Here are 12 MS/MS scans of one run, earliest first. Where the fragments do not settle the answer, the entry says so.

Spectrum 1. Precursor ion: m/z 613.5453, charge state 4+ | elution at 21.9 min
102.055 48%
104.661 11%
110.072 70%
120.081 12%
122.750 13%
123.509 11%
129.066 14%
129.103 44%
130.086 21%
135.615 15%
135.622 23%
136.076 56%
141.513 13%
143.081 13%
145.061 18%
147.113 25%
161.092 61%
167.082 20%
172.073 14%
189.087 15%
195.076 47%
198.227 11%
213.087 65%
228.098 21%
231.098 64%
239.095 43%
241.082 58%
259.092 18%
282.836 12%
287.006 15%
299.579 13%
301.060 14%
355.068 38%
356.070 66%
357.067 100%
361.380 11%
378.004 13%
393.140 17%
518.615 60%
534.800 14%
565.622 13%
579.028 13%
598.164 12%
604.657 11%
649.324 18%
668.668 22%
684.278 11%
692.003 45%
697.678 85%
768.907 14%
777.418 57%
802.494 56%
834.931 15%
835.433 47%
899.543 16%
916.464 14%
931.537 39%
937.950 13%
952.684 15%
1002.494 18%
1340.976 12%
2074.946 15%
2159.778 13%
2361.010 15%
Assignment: EETSGNYDSRNQHEIIRC[+57.0215]LK selected as M+2, probable, 90%
Mods: carbamidomethylation on C18 | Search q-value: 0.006
Assigned peaks: {"a1": 102.055, "Imm-H": 110.072, "y1-18": 129.103, "y1-17": 130.086, "Imm-Y": 136.076, "y1": 147.113, "a2": 231.098, "b2-18": 241.082, "b2": 259.092, "NYD internal": 393.140, "y12^3+": 518.615, "y8^2+": 534.800, "y15^3+": 649.324, "y12-17^2+": 768.907, "y12^2+": 777.418, "y6": 802.494, "y13^2+": 834.931, "y13^2+ isotope": 835.433, "y14^2+": 916.464, "y7": 931.537}

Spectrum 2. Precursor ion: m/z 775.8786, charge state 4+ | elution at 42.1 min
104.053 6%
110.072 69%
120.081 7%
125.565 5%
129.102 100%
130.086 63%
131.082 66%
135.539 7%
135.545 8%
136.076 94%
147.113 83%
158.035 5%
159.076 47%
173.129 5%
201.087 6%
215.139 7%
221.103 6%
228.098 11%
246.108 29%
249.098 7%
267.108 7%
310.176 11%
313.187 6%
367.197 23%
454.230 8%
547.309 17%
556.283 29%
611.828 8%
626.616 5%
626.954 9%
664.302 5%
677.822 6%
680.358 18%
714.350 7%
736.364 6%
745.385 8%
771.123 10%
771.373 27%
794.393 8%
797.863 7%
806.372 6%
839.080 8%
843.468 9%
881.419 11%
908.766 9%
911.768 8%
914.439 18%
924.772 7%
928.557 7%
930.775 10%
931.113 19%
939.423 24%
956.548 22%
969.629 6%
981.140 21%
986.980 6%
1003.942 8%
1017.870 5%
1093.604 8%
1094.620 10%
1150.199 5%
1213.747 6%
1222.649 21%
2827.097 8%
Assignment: SASLVTRQIHEHEQENELREQMSGYK selected as M+1, secure, 99%
Mods: none | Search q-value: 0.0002
Assigned peaks: {"Imm-M": 104.053, "Imm-H": 110.072, "y1-18": 129.102, "y1-17": 130.086, "a2": 131.082, "Imm-Y": 136.076, "y1": 147.113, "b2": 159.076, "b3-18": 228.098, "b3": 246.108, "HE-18 internal": 249.098, "HE internal": 267.108, "y2": 310.176, "y3": 367.197, "y4": 454.230, "b10^2+": 547.309, "y9^2+": 556.283, "b11^2+": 611.828, "y15^3+": 626.616, "y15^3+ isotope": 626.954, "y11^2+": 677.822, "b12^2+": 680.358, "y23^4+": 714.350, "b13-17^2+": 736.364, "precursor-18^4+": 771.123, "precursor-17^4+": 771.373, "y13-17^2+": 797.863, "y13^2+": 806.372, "b21^3+": 839.080, "b8": 843.468, "y21^3+": 881.419, "b23^3+": 911.768, "y22^3+": 914.439, "a9": 928.557, "b24^3+": 930.775, "b24^3+ isotope": 931.113, "y15^2+": 939.423, "b9": 956.548, "y24^3+": 981.140, "y16^2+": 1003.942, "b10": 1093.604, "b11": 1222.649}

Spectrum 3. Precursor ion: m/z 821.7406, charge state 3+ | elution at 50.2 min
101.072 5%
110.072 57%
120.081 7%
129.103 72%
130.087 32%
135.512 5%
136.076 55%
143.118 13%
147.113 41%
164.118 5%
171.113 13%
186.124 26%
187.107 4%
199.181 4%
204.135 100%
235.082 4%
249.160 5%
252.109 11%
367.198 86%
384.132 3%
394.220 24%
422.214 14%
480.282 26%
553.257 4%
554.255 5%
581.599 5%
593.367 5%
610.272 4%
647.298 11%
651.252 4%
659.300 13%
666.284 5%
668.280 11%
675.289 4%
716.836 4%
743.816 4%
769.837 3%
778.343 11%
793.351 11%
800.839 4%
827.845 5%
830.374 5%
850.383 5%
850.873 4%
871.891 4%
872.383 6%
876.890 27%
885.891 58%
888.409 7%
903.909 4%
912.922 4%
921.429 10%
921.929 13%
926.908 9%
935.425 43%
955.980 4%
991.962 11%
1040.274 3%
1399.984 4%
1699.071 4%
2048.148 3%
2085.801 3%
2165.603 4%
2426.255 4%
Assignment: VANHMDGFQRHFDSQVIIYGK selected as M+1, secure, 99%
Mods: none | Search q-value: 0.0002
Assigned peaks: {"Imm-Q": 101.072, "Imm-H": 110.072, "Imm-F": 120.081, "y1-18": 129.103, "y1-17": 130.087, "Imm-Y": 136.076, "a2": 143.118, "y1": 147.113, "b2": 171.113, "y2-18": 186.124, "y2-17": 187.107, "y2": 204.135, "NH internal": 252.109, "y3": 367.198, "HMD internal": 384.132, "a4": 394.220, "b4": 422.214, "y4": 480.282, "b5": 553.257, "y5": 593.367, "b11^2+": 647.298, "b6-17": 651.252, "b6": 668.280, "b13-17^2+": 769.837, "b13^2+": 778.343, "b15-18^2+": 876.890, "b15^2+": 885.891, "b16-17^2+": 926.908, "b16^2+": 935.425, "b17^2+": 991.962}

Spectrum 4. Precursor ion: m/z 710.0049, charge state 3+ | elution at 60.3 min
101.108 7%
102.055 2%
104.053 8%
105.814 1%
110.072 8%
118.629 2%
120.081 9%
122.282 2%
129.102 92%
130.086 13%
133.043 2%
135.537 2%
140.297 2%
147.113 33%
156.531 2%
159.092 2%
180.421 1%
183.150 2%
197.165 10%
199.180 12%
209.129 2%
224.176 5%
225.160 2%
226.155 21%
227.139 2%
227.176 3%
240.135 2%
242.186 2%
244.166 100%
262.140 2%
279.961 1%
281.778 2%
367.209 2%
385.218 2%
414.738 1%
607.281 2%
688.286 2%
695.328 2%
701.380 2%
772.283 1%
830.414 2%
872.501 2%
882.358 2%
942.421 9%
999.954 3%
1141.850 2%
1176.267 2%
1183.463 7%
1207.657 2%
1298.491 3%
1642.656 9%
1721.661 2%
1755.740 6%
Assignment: KLGSSLDWDRAC[+57.0215]FTMDPK selected as M+1, probable, 90%
Mods: carbamidomethylation on C12 | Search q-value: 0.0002
Assigned peaks: {"a1": 101.108, "Imm-M": 104.053, "Imm-F": 120.081, "y1-18": 129.102, "y1-17": 130.086, "Imm-C(cam)": 133.043, "y1": 147.113, "Imm-W": 159.092, "b2-18": 224.176, "b2-17": 225.160, "y2-18": 226.155, "y2-17": 227.139, "b2": 242.186, "y2": 244.166, "b12^2+": 695.328, "b7": 701.380, "b16^2+": 942.421, "y17^2+": 999.954}

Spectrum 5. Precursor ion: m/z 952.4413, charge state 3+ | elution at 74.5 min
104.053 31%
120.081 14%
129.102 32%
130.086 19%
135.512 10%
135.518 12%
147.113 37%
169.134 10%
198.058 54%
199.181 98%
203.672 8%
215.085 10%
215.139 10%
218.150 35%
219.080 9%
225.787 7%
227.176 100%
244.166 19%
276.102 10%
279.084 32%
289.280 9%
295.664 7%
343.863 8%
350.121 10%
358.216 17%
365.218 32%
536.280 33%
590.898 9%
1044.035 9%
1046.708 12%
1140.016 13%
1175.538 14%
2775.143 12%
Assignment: LLMM[+15.9949]AGIDDC[+57.0215]YTSARGC[+57.0215]TATLGNFAK selected as M+2, uncertain, 55%
Assigned peaks: {"Imm-M": 104.053, "Imm-F": 120.081, "y1-18": 129.102, "y1-17": 130.086, "y1": 147.113, "a2": 199.181, "TL internal": 215.139, "y2": 218.150, "M[+15.9949]A internal": 219.080, "b2": 227.176, "M[+15.9949]AG internal": 276.102, "MM[+15.9949] internal": 279.084, "MM[+15.9949]A internal": 350.121, "b3": 358.216, "y3": 365.218, "y5": 536.280}

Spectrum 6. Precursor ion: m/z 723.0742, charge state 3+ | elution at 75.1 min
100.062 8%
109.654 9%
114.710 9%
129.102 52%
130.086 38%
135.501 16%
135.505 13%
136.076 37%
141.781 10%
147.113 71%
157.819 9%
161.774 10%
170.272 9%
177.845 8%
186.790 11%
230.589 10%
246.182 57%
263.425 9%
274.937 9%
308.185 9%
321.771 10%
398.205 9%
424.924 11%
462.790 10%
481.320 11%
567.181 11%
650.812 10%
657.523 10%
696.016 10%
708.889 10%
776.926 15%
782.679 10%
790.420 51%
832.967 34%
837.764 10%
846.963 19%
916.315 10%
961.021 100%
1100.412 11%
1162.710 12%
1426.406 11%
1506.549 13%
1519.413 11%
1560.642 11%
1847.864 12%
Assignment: YAVRFIPRENGIYLIDVK selected as M+1, probable, 90%
Mods: none | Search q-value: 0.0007
Assigned peaks: {"y1-18": 129.102, "y1-17": 130.086, "Imm-Y": 136.076, "y1": 147.113, "y2": 246.182, "b12^2+": 708.889, "b13^2+": 790.420, "b14^2+": 846.963, "b16^2+": 961.021}

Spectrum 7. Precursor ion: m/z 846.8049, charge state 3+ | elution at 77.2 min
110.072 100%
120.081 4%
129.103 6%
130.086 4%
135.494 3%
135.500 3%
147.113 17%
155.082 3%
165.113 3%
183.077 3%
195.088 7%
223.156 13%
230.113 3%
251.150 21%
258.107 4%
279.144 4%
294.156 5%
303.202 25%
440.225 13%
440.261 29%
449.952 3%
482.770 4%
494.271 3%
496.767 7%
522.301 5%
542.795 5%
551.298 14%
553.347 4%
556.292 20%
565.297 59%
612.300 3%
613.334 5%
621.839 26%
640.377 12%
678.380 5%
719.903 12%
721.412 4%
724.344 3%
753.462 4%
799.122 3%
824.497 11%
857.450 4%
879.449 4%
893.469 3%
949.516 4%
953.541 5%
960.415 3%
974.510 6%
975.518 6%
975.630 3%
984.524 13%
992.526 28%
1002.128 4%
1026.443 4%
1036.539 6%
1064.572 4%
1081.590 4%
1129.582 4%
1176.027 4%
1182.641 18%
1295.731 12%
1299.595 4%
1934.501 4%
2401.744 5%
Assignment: EAAHSNRILHLLTQEALSIHGVK selected as M+1, secure, 99%
Mods: none | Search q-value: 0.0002
Assigned peaks: {"Imm-H": 110.072, "y1-18": 129.103, "y1-17": 130.086, "y1": 147.113, "b2-18": 183.077, "HG internal": 195.088, "LH-28 internal": 223.156, "TQ internal": 230.113, "LH internal": 251.150, "QE internal": 258.107, "HGV internal": 294.156, "y3": 303.202, "b8^2+": 440.225, "y4": 440.261, "b9^2+": 496.767, "y5": 553.347, "b10-18^2+": 556.292, "b10^2+": 565.297, "b11^2+": 621.839, "y6": 640.377, "b12^2+": 678.380, "b13-18^2+": 719.903, "y7": 753.462, "y8": 824.497, "b15^2+": 857.450, "b8": 879.449, "b17^2+": 949.516, "y9": 953.541, "b9-18": 974.510, "b9-18 isotope": 975.518, "b18-17^2+": 984.524, "b9": 992.526, "y10-17": 1064.572, "y10": 1081.590, "b10": 1129.582, "y11": 1182.641, "y12": 1295.731}

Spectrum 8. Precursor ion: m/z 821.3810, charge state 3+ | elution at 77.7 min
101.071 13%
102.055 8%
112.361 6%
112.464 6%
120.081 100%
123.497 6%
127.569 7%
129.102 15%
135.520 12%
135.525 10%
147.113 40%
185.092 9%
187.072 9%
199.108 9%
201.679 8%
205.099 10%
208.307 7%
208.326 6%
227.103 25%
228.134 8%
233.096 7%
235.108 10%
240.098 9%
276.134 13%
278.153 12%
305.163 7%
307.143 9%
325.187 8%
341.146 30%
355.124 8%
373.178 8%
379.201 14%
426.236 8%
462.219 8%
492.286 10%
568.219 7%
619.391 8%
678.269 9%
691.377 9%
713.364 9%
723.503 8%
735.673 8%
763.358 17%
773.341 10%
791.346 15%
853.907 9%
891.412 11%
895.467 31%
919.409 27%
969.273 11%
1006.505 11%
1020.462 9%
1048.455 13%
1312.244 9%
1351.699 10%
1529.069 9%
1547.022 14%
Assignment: EMTRC[+57.0215]IQEQDFQGFAQLTMK selected as M+1, probable, 95%
Mods: carbamidomethylation on C5 | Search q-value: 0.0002
Assigned peaks: {"Imm-Q": 101.071, "a1": 102.055, "Imm-F": 120.081, "y1-18": 129.102, "y1": 147.113, "GF internal": 205.099, "a2": 233.096, "FQ internal": 276.134, "y2": 278.153, "y3": 379.201, "y4": 492.286, "b5": 678.269, "y6": 691.377, "y13-17^2+": 763.358, "b6-18": 773.341, "b6": 791.346, "a7": 891.412, "y8": 895.467, "b7": 919.409, "y9-17": 1006.505, "a8": 1020.462, "b8": 1048.455}

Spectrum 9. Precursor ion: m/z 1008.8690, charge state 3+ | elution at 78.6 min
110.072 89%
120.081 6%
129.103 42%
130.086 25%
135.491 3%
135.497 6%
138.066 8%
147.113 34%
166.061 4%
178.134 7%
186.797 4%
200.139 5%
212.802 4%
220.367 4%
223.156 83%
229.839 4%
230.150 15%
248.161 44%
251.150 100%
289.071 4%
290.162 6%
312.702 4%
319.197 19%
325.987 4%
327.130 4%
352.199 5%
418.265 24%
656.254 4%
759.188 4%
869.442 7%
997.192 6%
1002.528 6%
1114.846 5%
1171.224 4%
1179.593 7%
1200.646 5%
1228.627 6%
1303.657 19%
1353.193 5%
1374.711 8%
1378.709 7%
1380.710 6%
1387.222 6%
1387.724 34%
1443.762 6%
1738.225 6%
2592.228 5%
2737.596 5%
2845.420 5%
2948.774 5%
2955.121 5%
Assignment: HLTSNSPRLVQNC[+57.0215]LWTLRNLSDVATK selected as M+1, probable, 90%
Mods: carbamidomethylation on C13 | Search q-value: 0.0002
Assigned peaks: {"Imm-H": 110.072, "y1-18": 129.103, "y1-17": 130.086, "y1": 147.113, "a2": 223.156, "y2-18": 230.150, "y2": 248.161, "b2": 251.150, "y3": 319.197, "b3": 352.199, "y4": 418.265, "precursor-18^3+": 1002.528, "y11-17": 1200.646, "b22^2+": 1303.657, "b23^2+": 1353.193, "y24-17^2+": 1378.709, "y24^2+": 1387.222, "y24^2+ isotope": 1387.724, "y25^2+": 1443.762}

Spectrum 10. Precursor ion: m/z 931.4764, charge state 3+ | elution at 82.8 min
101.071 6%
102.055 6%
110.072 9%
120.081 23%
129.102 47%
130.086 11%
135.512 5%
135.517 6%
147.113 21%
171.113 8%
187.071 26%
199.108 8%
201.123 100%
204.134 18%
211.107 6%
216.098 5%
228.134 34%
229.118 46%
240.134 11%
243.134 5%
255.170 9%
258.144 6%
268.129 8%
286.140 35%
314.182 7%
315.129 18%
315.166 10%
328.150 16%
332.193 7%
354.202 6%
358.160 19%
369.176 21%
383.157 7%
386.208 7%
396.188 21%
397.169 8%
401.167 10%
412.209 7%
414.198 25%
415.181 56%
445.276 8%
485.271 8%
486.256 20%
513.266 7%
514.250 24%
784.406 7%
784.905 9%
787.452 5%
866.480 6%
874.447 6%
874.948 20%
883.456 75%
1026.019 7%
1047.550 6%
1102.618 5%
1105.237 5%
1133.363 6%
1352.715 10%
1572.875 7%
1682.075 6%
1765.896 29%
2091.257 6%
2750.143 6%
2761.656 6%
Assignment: DIEGVVQEGVPTSQSYSEARTLIQGK selected as M+1, secure, 99%
Mods: none | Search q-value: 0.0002
Assigned peaks: {"Imm-Q": 101.071, "Imm-E": 102.055, "y1-18": 129.102, "y1-17": 130.086, "y1": 147.113, "PT-28 internal": 171.113, "EG internal": 187.071, "PT internal": 199.108, "a2": 201.123, "y2": 204.134, "b2-18": 211.107, "SQ internal": 216.098, "VQ internal": 228.134, "b2": 229.118, "IE internal": 243.134, "EGV-18 internal": 268.129, "EGV internal": 286.140, "y3-18": 314.182, "QEG internal": 315.129, "y3-17": 315.166, "y3": 332.193, "b3": 358.160, "b4-18": 397.169, "VQEG internal": 414.198, "b4": 415.181, "y4": 445.276, "a5": 486.256, "b5": 514.250, "y14^2+": 784.406, "y14^2+ isotope": 784.905, "y16-18^2+": 874.447, "y16-17^2+": 874.948, "y16^2+": 883.456, "y19^2+": 1026.019, "y10": 1102.618, "y12": 1352.715, "y16": 1765.896}

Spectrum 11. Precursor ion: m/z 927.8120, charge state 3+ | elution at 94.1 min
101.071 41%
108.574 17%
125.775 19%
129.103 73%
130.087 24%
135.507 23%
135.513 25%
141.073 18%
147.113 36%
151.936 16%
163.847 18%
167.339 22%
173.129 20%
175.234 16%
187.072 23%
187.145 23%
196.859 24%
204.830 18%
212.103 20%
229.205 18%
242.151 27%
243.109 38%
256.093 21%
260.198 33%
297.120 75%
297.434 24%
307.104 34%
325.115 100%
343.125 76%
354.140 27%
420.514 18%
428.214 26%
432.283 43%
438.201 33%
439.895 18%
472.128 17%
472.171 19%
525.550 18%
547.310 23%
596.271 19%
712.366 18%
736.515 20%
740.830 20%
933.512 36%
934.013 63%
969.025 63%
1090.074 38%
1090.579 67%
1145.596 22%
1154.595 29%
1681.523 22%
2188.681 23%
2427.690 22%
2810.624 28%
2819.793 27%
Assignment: EGSSLQNQALQTLQERLHEADATLK selected as M+1, probable, 85%
Mods: none | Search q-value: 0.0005
Assigned peaks: {"Imm-Q": 101.071, "y1-18": 129.103, "y1-17": 130.087, "y1": 147.113, "b2": 187.072, "b3-18": 256.093, "y2": 260.198, "b4-18": 343.125, "y4": 432.283, "y5": 547.310, "y16^2+": 933.512, "y16^2+ isotope": 934.013, "y17^2+": 969.025, "y19^2+": 1090.074, "y19^2+ isotope": 1090.579, "y20-17^2+": 1145.596}

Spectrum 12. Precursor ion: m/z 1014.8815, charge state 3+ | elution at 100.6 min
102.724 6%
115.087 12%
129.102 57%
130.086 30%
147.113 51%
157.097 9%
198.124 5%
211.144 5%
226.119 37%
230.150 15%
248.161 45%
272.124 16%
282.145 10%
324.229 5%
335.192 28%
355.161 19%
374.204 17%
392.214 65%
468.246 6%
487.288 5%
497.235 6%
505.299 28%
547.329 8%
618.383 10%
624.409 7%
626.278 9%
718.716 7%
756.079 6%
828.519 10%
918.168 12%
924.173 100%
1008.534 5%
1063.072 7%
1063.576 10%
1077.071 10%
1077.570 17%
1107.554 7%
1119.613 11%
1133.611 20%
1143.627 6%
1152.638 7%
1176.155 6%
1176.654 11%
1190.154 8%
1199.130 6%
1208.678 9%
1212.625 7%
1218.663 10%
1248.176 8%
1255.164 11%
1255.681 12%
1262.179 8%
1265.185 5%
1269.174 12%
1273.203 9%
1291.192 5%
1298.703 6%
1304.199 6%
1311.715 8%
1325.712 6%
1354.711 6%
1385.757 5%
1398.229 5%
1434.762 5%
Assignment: VGDPQELNGITRSLC[+57.0215]AFRQAPLLIGSTK selected as M+1, probable, 90%
Mods: carbamidomethylation on C15 | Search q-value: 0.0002
Assigned peaks: {"a2": 129.102, "y1-17": 130.086, "y1": 147.113, "b2": 157.097, "PQ-28 internal": 198.124, "PL internal": 211.144, "PQ internal": 226.119, "y2-18": 230.150, "y2": 248.161, "b3": 272.124, "PLL internal": 324.229, "y3": 335.192, "PQE internal": 355.161, "y4-18": 374.204, "y4": 392.214, "PQEL internal": 468.246, "y5-18": 487.288, "b5": 497.235, "y5": 505.299, "y6": 618.383, "b6": 626.278, "y8": 828.519, "y25^3+": 924.173, "precursor-18^3+": 1008.534, "b20^2+": 1107.554, "y21-17^2+": 1143.627, "y22^2+": 1208.678, "b22^2+": 1212.625, "b23^2+": 1269.174, "y23^2+": 1273.203, "b24^2+": 1325.712, "y25^2+": 1385.757, "y26-17^2+": 1434.762}

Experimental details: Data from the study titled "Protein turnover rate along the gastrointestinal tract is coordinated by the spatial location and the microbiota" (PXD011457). Sample source (organism): Mus musculus. Experimental condition: fraction: SAX fraction pH 3. Proteins were proteolysed with trypsin. Precursor fragmentation: HCD.